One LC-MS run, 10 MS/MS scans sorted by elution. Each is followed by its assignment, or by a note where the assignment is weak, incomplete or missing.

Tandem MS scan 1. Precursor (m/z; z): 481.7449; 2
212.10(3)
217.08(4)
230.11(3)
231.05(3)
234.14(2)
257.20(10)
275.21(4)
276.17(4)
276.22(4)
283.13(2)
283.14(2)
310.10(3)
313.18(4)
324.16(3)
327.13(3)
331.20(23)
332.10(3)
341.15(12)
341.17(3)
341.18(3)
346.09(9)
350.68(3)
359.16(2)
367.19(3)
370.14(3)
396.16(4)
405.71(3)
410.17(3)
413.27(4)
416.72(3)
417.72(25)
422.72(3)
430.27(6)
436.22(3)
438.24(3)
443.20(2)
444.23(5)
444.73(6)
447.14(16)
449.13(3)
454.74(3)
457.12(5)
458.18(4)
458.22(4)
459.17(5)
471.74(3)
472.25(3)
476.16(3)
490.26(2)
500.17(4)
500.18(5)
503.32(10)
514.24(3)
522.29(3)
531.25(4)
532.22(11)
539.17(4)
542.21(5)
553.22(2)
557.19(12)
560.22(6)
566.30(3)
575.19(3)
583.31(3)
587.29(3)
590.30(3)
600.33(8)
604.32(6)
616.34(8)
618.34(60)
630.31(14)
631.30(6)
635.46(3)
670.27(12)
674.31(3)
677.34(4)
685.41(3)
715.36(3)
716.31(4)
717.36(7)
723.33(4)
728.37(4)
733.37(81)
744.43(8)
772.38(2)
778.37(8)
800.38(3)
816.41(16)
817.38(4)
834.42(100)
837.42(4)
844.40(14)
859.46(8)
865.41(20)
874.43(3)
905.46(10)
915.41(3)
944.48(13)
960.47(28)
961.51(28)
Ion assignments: 212.10 (b3-H2O); 217.08 (int TD); 230.11 (b3); 275.21 (y2); 327.13 (b4-H2O); 346.09 (int DDD); 367.19 (y6++); 417.72 (y7++); 444.23 (y8-H2O++); 444.73 (y8-H2O++ isotope); 459.17 (int DDDI); 503.32 (y4); 557.19 (b6-H2O); 575.19 (b6); 618.34 (y5); 670.27 (b7-H2O); 715.36 (y6-H2O); 733.37 (y6); 816.41 (y7-H2O); 817.38 (y7-NH3); 834.42 (y7); 905.46 (y8)
Proposed peptide: GATDDDIKK
Match confidence: 0.98
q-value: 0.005

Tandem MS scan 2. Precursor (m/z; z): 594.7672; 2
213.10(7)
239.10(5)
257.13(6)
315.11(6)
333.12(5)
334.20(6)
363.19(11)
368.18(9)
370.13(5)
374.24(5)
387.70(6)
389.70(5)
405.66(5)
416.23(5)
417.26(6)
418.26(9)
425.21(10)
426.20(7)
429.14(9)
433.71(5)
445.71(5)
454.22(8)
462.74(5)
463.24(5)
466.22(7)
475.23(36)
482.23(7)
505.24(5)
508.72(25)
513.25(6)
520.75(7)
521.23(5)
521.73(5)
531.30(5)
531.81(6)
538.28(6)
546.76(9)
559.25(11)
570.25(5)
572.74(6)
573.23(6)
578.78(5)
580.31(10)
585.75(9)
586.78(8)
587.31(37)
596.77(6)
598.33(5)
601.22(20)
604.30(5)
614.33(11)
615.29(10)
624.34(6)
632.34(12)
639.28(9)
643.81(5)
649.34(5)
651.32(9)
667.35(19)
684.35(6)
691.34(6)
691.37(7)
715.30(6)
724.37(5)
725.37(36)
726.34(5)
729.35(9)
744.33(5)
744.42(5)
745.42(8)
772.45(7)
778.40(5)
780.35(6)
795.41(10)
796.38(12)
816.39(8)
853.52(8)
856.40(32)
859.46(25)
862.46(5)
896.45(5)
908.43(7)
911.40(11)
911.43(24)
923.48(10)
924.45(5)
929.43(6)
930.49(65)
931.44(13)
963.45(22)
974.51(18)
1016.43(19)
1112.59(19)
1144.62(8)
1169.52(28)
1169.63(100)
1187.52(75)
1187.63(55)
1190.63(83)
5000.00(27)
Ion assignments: 315.11 (b3-H2O); 333.12 (b3); 363.19 (y6++); 475.23 (y4); 508.72 (y8++); 559.25 (y9++); 573.23 (a5); 585.75 (p-H2O++); 601.22 (b5); 725.37 (y6); 856.40 (y7); 1016.43 (y8)
Proposed peptide: ATC[+57.0215]MHIADNR
Match confidence: 0.95
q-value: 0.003

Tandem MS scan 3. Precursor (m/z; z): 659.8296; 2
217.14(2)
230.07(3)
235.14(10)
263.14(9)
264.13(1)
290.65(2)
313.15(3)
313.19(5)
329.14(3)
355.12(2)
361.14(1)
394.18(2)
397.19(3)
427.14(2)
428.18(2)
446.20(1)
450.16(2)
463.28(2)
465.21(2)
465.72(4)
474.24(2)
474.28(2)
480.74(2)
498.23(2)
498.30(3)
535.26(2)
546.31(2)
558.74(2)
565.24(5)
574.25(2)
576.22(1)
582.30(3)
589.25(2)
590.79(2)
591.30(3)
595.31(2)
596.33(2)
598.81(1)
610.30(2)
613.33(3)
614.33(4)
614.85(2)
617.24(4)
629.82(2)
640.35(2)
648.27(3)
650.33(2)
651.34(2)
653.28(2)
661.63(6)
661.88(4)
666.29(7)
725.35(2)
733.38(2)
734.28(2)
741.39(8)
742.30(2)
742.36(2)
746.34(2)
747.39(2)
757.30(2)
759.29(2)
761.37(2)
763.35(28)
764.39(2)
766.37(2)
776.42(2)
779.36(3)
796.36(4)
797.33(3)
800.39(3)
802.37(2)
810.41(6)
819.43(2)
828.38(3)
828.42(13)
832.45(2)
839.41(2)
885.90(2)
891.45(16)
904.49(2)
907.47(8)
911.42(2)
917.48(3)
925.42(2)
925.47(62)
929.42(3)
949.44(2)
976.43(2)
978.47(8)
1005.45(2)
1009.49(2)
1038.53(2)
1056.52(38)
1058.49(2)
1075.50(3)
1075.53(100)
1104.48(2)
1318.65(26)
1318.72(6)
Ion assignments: 235.14 (a2); 263.14 (b2); 394.18 (b3); 428.18 (int PSQD); 498.30 (y4); 565.24 (int PSQDH); 613.33 (y5); 666.29 (int PSQDHT); 741.39 (y6); 810.41 (y7-H2O); 828.42 (y7); 907.47 (y8-H2O); 925.47 (y8); 1056.52 (y9); 1318.65 (p)
Proposed peptide: YVMPSQDHTIK
Match confidence: 0.95
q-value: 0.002
Looks chimeric with: MIPSKPMC[+57.0215]VEK (2+, m/z 660.33): 763.35 (y6); 891.45 (y7); 978.47 (y8); 1075.53 (y9)

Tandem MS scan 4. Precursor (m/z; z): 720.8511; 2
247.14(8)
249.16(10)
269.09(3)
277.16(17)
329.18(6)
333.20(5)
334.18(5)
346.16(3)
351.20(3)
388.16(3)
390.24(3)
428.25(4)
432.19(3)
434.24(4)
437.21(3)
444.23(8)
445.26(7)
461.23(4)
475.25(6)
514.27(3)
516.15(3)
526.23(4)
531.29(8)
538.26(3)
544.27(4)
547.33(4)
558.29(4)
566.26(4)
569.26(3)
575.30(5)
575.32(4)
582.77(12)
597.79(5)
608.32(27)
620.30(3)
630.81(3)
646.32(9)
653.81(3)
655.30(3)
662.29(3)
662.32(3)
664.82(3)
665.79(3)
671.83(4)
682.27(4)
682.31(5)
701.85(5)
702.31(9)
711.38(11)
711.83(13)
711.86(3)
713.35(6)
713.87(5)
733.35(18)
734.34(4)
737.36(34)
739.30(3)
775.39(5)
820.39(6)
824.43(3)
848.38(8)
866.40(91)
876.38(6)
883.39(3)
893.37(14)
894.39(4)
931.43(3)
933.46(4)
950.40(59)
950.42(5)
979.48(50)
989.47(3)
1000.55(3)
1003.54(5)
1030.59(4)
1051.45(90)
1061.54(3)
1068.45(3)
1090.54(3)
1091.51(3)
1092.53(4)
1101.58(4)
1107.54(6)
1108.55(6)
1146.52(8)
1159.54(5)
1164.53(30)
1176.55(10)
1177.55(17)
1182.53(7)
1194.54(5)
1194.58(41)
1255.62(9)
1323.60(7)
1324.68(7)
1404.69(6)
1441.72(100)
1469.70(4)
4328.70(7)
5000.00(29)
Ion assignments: 249.16 (a2); 277.16 (b2); 390.24 (b3); 432.19 (int ITGC[+57.0215]); 514.27 (y4-NH3); 526.23 (y9++); 531.29 (y4); 582.77 (y10++); 630.81 (y11-NH3++); 646.32 (y5); 711.83 (p-H2O++); 733.35 (y6); 893.37 (y7); 950.40 (y8); 1051.45 (y9); 1146.52 (y10-H2O); 1164.53 (y10)
Proposed peptide: YLITGC[+57.0215]SDNELR
Match confidence: 0.90
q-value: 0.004

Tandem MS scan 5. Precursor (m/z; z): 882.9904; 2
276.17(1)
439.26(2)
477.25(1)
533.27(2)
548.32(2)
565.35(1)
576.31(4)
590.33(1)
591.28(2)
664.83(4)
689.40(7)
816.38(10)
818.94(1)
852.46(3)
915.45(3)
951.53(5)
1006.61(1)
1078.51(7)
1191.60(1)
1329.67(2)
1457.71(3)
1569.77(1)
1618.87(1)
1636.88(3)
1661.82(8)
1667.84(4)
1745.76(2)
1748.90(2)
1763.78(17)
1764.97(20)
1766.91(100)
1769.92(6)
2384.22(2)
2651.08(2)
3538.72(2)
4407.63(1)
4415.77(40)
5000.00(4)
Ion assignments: 548.32 (b5-NH3); 565.35 (b5); 591.28 (y5); 818.94 (y15++); 1006.61 (b9); 1618.87 (b15); 1636.88 (y15); 1764.97 (p)
Proposed peptide: KHSVLTILNPAPMSEK
Match confidence: 0.90
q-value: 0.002

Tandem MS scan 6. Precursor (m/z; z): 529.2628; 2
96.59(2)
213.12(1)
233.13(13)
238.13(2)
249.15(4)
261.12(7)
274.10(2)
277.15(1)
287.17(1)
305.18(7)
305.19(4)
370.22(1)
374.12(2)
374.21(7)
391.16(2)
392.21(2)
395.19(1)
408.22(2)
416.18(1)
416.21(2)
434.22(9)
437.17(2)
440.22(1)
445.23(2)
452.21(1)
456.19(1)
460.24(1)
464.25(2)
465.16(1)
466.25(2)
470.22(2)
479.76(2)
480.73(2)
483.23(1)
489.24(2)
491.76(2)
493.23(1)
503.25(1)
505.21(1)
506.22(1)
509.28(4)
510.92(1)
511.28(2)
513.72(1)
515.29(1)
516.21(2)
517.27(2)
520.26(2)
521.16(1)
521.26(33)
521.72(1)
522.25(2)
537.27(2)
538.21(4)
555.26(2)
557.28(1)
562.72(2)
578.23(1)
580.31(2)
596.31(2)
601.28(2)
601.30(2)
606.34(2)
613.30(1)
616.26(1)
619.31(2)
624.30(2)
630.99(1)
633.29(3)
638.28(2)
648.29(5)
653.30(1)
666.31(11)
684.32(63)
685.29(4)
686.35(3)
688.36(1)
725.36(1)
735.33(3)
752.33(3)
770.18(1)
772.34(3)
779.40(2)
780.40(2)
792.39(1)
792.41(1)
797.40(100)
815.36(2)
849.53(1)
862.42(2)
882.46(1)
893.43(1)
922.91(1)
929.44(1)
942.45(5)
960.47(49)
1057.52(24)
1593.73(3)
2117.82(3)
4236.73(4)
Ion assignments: 233.13 (a2); 261.12 (b2); 277.15 (int LY); 374.21 (b3); 434.22 (y3); 503.25 (y4-H2O); 509.28 (a4); 520.26 (p-H2O++); 521.26 (y4); 537.27 (b4); 596.31 (a5); 624.30 (b5); 666.31 (y5-H2O); 684.32 (y5); 779.40 (y6-H2O); 797.40 (y6); 1057.52 (p)
Proposed peptide: M[+15.9949]LLYSVC[+57.0215]R
Match confidence: 0.55

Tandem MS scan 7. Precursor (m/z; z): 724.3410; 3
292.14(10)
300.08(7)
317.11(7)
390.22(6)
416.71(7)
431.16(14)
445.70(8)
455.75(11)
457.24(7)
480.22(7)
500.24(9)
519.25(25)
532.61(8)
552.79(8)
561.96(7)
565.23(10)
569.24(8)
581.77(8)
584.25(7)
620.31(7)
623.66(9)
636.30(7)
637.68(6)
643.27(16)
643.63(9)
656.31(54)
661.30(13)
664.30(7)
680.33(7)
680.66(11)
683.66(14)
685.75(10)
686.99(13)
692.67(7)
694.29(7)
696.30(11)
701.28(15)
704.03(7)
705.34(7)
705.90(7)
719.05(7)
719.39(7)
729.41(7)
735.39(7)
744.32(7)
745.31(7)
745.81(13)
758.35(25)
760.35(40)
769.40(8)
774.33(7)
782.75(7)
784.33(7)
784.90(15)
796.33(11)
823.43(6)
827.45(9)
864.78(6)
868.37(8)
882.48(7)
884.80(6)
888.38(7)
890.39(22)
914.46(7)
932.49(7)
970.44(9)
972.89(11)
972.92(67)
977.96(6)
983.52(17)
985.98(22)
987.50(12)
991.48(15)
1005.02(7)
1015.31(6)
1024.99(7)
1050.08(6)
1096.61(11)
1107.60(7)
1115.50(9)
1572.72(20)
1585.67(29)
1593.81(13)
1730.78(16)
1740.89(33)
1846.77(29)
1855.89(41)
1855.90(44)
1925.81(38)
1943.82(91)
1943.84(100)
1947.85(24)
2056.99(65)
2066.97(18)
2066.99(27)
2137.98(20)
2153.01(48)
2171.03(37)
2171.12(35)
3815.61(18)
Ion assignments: 390.22 (y3); 431.16 (b4); 519.25 (y4); 656.31 (y5); 769.40 (y6); 882.48 (y7); 983.52 (y8); 1096.61 (y9); 1593.81 (y13); 1740.89 (y14); 1855.90 (y15); 2056.99 (y17); 2171.03 (p)
Proposed peptide: NSNDFC[+57.0215]THVITLIHEQSR
Match confidence: 0.45
Alternative assignments: NSNDFC[+57.0215]THVLTLLHEQSR (prob. 0.45)
The sequence fits with Ile and with Leu.

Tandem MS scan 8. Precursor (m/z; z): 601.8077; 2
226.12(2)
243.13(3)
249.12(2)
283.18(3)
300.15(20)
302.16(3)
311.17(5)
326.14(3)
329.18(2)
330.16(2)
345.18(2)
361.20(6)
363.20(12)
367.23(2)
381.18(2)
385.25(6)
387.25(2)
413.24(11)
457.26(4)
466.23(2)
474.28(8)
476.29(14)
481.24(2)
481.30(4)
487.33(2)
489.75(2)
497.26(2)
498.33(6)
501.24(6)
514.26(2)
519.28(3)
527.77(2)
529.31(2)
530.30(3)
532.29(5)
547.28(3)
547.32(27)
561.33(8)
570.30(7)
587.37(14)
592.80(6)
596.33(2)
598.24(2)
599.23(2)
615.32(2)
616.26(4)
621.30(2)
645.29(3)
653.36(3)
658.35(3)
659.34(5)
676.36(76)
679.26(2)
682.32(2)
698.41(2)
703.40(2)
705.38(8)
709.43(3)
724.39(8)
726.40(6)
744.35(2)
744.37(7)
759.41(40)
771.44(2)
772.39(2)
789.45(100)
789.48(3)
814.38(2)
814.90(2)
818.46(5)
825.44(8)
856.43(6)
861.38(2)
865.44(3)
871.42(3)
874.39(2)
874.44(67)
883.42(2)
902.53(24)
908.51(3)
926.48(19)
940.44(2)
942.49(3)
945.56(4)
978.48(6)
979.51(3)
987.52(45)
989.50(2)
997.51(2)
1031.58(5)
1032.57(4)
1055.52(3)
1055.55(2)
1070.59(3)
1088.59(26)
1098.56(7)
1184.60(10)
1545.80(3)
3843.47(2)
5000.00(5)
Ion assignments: 311.17 (b3-H2O); 329.18 (b3); 361.20 (y2); 457.26 (y3-NH3); 474.28 (y3); 587.37 (y4); 592.80 (p-H2O++); 598.24 (b6-H2O); 599.23 (b6-NH3); 616.26 (b6); 759.41 (y6); 856.43 (y7-H2O); 874.44 (y7); 987.52 (y8); 1088.59 (y9)
Proposed peptide: NTLDGDLLWR
Match confidence: 0.45
Alternative assignments: NTLDGDILWR (prob. 0.45)
The sequence fits with Ile and with Leu.

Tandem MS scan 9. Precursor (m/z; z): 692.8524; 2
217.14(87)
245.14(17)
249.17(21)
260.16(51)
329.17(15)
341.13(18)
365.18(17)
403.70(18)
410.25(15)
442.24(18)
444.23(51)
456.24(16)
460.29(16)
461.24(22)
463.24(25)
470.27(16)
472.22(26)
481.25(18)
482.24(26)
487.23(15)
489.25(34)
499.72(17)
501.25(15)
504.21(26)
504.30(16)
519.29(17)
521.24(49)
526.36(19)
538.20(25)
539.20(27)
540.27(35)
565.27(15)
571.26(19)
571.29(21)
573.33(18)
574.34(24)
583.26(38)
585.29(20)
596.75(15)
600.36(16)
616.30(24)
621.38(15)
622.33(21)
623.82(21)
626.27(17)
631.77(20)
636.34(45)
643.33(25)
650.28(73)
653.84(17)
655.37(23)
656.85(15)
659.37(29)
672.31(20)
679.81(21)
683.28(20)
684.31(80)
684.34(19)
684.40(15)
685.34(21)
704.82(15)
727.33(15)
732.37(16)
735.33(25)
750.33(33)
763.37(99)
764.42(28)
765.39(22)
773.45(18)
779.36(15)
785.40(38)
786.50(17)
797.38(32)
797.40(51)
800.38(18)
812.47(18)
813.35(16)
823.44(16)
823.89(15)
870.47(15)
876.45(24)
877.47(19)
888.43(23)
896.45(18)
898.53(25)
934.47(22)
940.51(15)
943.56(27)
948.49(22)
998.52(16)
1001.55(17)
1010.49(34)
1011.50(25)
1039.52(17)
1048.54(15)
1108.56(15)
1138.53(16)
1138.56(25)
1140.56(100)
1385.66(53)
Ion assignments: 217.14 (a2); 245.14 (b2); 504.21 (y4-NH3); 519.29 (int YLIE); 521.24 (y4); 622.33 (b5); 650.28 (y5); 684.34 (p-NH3++); 763.37 (y6); 876.45 (y7); 1039.52 (y8); 1140.56 (y9)
Proposed peptide: MITYLIEMENK
Match confidence: 0.80

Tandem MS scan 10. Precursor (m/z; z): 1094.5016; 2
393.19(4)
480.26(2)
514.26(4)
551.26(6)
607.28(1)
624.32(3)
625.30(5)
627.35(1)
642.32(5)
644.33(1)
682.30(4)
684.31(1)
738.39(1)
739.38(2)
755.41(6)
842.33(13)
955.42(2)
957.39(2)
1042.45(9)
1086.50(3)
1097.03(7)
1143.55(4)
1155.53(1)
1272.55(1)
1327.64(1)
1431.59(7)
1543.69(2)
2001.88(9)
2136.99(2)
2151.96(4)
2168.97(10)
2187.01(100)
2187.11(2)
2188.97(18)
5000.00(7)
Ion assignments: 393.19 (y3); 551.26 (y5); 682.30 (y6); 842.33 (y7); 955.42 (y8); 1042.45 (y9); 1155.53 (y10); 1543.69 (y13)
Proposed peptide: ATKESQLC[+57.0215]DLSLC[+57.0215]MGTSMR
Match confidence: 0.90
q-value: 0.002

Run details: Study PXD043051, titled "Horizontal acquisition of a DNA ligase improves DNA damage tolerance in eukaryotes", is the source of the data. The sample under study is from Adineta vaga. Sample conditions: material: whole animal soluble protein extract. Digestion: trypsin. Run on timsTOF Pro.